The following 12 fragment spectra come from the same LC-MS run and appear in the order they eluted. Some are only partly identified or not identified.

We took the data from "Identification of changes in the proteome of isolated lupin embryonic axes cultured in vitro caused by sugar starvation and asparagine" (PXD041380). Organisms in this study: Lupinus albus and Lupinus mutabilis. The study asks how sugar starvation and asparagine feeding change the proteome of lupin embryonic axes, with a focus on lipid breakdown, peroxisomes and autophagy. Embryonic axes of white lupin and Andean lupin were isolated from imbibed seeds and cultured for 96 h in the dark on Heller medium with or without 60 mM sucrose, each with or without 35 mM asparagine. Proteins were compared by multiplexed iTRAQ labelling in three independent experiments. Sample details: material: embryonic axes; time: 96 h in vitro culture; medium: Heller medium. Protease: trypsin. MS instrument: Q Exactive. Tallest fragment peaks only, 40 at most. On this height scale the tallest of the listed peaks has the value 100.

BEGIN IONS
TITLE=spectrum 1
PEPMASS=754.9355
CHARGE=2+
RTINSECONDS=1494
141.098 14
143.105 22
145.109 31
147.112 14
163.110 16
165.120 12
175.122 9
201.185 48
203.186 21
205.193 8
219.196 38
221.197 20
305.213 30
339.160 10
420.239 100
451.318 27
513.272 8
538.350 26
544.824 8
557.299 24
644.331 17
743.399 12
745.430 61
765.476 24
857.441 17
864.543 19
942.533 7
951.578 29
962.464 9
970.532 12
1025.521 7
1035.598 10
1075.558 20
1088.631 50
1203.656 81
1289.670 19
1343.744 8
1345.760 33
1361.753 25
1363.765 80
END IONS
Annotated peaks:
  305.213 tag ion
  420.239 b1
  451.318 y1
  538.350 y2
  544.824 y7²⁺
  557.299 b2
  644.331 b3
  743.399 b4
  745.430 precursor-H2O²⁺
  765.476 y4
  857.441 b5
  864.543 y5
  942.533 a6
  951.578 y6
  970.532 b6
  1088.631 y7
Ranked matches:
1) [+304.2054]-DHSVNLSK[+304.2054] via the M+1 peak (confident, 99%)
Share of listed intensity explained: 45% | From protein: DUF985 domain-containing protein (LLUT_LOCUS26553, A0AAV1XW98)

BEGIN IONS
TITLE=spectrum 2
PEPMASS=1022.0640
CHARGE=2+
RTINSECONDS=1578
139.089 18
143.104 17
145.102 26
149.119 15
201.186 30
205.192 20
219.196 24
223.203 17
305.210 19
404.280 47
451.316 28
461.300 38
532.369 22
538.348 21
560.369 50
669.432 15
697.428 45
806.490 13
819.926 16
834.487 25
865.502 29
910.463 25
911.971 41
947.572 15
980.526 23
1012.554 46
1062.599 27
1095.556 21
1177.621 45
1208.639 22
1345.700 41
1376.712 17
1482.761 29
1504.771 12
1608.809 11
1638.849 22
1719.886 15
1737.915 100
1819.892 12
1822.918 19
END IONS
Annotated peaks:
  305.210 tag ion
  404.280 b1
  451.316 y1
  461.300 b2
  532.369 a3
  538.348 y2
  560.369 b3
  669.432 a4
  697.428 b4
  806.490 a5
  819.926 y12²⁺
  834.487 b5
  865.502 y5
  947.572 b6
  980.526 y6
  1012.554 precursor-H2O²⁺
  1062.599 b7
  1095.556 y7
  1177.621 b8
  1208.639 y8
  1345.700 y9
  1376.712 b10
  1482.761 y10
  1504.771 b11
  1638.849 y12
Ranked matches:
1) [+304.2054]-VGVHHLDDAQQSK[+304.2054] via the M+1 peak (confident, 99%)
Share of listed intensity explained: 64%

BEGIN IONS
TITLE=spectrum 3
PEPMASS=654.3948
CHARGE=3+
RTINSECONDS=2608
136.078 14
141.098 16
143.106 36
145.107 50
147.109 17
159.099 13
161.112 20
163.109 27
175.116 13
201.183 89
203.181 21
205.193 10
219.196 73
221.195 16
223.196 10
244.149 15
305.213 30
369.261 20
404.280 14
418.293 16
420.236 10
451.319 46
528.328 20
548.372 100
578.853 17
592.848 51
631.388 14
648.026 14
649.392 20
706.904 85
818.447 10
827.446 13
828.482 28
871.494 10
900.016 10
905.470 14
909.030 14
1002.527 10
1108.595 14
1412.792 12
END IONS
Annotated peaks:
  305.213 tag ion
  369.261 b1²⁺
  451.319 y1
  528.328 b4²⁺
  548.372 y2
  592.848 b5²⁺
  649.392 b6²⁺
  706.904 b7²⁺
  1412.792 b7
Ranked matches:
1) [+304.2054]-K[+304.2054]GFNEIDPK[+304.2054] via the M+1 peak (confident, 99%)
Share of listed intensity explained: 37% | From protein: Cyanobacterial aminoacyl-tRNA synthetase CAAD domain-containing protein (LLUT_LOCUS12922, A0AAV1WST1)

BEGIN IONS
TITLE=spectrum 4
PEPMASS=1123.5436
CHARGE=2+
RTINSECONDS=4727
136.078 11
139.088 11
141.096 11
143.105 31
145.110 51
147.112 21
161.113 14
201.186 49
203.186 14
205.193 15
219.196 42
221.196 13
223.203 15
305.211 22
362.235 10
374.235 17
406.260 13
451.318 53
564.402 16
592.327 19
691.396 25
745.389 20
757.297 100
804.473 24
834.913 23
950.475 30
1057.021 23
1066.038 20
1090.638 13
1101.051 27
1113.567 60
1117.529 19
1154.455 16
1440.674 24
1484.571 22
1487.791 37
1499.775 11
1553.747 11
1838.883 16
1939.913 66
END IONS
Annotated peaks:
  305.211 tag ion
  451.318 y1
  564.402 y2
  757.297 b4
  1090.638 y7
  1154.455 b8
  1484.571 b11
  1487.791 y11
Ranked matches:
1) [+304.2054]-C[+45.9877]MGDPNADSENPVLK[+304.2054] via the M+2 peak (likely, 75%)

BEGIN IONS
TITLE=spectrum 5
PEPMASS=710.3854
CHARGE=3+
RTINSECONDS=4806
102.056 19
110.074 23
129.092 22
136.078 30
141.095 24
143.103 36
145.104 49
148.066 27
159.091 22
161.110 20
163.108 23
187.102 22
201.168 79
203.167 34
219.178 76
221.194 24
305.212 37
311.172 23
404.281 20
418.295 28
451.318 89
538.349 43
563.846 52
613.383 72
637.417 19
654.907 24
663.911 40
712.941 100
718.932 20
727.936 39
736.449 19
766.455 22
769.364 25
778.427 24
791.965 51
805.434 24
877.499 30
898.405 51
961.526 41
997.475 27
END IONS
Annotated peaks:
  305.212 tag ion
  451.318 y1
  538.349 y2
  805.434 b5
  961.526 b7
Ranked matches:
1) [+304.2054]-QDGSLVGVLSTDN[+0.9840]SK[+304.2054] (unlikely, 35%)

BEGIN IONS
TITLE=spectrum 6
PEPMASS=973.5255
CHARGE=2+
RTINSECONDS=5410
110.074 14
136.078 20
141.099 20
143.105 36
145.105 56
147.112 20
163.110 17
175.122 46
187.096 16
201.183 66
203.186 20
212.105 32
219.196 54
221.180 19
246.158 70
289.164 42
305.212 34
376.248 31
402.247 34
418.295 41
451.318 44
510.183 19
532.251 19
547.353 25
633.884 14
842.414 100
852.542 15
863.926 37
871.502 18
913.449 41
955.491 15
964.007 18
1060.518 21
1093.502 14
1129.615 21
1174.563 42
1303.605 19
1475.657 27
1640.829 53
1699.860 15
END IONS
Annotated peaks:
  175.122 y1
  246.158 y2
  305.212 tag ion
  510.183 y4
  852.542 b2
  964.007 precursor-H2O²⁺
  1093.502 y9
  1699.860 b9
Ranked matches:
1) [+304.2054]-K[+304.2054]DLIIEDC[+45.9877]DAR via the M+1 peak (possible, 55%)

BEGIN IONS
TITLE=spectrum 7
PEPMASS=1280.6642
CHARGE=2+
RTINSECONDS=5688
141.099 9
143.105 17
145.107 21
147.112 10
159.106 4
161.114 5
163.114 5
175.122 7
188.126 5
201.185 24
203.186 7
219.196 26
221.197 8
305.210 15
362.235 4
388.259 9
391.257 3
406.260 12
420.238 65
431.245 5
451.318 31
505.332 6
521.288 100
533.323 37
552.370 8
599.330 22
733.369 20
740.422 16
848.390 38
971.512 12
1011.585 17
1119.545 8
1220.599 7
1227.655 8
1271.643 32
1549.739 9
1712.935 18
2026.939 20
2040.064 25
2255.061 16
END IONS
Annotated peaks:
  305.210 tag ion
  406.260 b1
  451.318 y1
  521.288 b2
  552.370 y2
  733.369 b4
  740.422 y4
  848.390 b5
  1011.585 y7
  1119.545 b8
  1220.599 b9
  1227.655 y9
  1271.643 precursor-H2O²⁺
  1549.739 b12
  1712.935 y14
  2040.064 y17
Ranked matches:
1) [+304.2054]-TDPDN[+0.9840]GTITITDTGIGMTK[+304.2054] (confident, 99%)
Share of listed intensity explained: 51% | From protein: Putative Heat shock protein Hsp90 family (Lalb_Chr17g0341581, A0A6A4NTW0)

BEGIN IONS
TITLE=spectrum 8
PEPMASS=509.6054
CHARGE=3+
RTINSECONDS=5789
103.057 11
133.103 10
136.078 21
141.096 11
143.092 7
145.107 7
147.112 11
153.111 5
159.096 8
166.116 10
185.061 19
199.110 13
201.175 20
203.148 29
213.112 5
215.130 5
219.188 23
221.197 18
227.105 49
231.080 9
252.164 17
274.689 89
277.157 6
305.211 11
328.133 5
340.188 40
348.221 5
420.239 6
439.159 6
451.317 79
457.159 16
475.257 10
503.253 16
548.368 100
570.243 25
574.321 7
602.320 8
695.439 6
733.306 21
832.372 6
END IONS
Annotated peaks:
  136.078 imm Y
  274.689 y2²⁺
  277.157 LY internal
  305.211 tag ion
  340.188 PEL internal
  348.221 y3²⁺
  451.317 y1
  457.159 b4
  503.253 PELY internal
  548.368 y2
  570.243 b5
  602.320 PELYV internal
  695.439 y3
  733.306 b6
  832.372 b7
Ranked matches:
1) DDPELYVFPK[+304.2054] (confident, 99%)
Share of listed intensity explained: 58%

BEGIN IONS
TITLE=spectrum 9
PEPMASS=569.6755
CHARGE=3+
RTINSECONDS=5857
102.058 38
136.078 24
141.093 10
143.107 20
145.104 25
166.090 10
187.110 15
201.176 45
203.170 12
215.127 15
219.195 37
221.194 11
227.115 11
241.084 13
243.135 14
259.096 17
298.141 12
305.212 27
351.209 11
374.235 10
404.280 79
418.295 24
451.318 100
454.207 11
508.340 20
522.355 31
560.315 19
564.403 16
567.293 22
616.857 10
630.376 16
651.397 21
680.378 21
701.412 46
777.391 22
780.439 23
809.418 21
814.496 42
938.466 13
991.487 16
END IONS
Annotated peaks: no ion series assigned
Ranked matches: no reliable match

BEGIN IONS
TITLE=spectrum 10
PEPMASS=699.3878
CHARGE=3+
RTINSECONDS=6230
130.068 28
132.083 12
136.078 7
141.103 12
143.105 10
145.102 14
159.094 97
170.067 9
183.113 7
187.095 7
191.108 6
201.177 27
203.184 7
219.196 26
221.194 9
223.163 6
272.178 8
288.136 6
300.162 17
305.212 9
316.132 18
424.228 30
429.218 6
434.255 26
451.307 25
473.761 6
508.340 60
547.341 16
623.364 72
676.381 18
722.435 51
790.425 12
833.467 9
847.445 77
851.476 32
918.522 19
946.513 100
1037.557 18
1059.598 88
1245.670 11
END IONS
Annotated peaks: no ion series assigned
Ranked matches: no peptide assigned

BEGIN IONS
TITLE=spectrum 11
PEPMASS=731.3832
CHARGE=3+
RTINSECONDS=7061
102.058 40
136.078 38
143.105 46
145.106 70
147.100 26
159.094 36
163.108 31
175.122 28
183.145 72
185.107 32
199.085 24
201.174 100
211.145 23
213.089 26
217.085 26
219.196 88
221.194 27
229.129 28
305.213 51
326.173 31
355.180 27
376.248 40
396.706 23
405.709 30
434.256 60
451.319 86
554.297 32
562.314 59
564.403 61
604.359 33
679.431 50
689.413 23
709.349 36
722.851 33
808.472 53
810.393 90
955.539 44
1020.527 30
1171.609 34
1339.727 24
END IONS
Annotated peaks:
  305.213 tag ion
  434.256 b1
  562.314 b2
  564.403 y2
  679.431 y3
  709.349 b3
  808.472 y4
  810.393 b4
  955.539 y5
  1020.527 b6
  1171.609 y7
Ranked matches:
1) [+304.2054]-EQM[+15.9949]TPLSEFEDK[+304.2054]L via the M+1 peak (confident, 99%)
Share of listed intensity explained: 33%

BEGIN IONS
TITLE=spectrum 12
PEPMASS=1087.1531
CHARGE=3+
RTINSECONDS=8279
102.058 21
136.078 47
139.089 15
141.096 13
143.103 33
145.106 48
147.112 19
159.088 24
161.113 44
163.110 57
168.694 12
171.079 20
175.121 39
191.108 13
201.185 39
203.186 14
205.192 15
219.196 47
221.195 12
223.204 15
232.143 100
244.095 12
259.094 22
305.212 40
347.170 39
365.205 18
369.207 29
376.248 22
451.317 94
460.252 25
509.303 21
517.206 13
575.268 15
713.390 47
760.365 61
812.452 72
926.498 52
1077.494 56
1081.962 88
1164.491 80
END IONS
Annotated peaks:
  136.078 imm Y
  175.121 y1
  232.143 y2
  305.212 tag ion
  347.170 y3
  460.252 y4
  509.303 b2
  575.268 y5
  713.390 b4
  760.365 y7
  812.452 b5
  926.498 b6
Ranked matches:
1) [+304.2054]-GFGFVNYDSEEAASTAQSAM[+15.9949]DGQDLN[+0.9840]GR via the M+1 peak (probable, 90%)
Share of listed intensity explained: 38% | From protein: RRM domain-containing protein (LLUT_LOCUS29101, A0AAV1Y205)